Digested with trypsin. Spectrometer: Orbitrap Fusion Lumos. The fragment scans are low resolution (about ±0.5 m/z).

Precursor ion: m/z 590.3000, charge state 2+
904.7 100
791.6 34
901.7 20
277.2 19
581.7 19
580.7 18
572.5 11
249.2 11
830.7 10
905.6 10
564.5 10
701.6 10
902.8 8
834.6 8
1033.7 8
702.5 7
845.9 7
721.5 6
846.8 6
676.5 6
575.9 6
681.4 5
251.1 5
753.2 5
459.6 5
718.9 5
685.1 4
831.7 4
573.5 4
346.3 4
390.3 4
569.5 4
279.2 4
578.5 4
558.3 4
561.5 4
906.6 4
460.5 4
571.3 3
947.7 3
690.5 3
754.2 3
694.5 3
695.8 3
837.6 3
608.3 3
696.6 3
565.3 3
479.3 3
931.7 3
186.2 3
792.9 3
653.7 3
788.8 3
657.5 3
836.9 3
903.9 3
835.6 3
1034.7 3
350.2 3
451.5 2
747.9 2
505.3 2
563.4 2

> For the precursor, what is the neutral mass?
1178.585 Da, found by subtracting 1.00728 from the m/z and multiplying the difference by 2.

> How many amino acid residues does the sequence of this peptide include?
11 amino acid residues.

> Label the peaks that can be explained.
459.6 -> y5, 479.3 -> b4, 572.5 -> y6, 573.5 -> y6 isotope, 581.7 -> precursor-H2O^2+, 701.6 -> y7, 721.5 -> b6, 830.7 -> y8, 831.7 -> y8 isotope, 834.6 -> b7, 835.6 -> b7 isotope, 901.7 -> y9, 902.8 -> y9 isotope, 1033.7 -> b10, 1034.7 -> b10 isotope

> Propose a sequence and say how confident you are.
1. DYAEELLAGAK - 99%

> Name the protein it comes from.
Geranylgeranyl diphosphate synthase (SELMODRAFT_235899, D8T2U3), residues 330 to 340.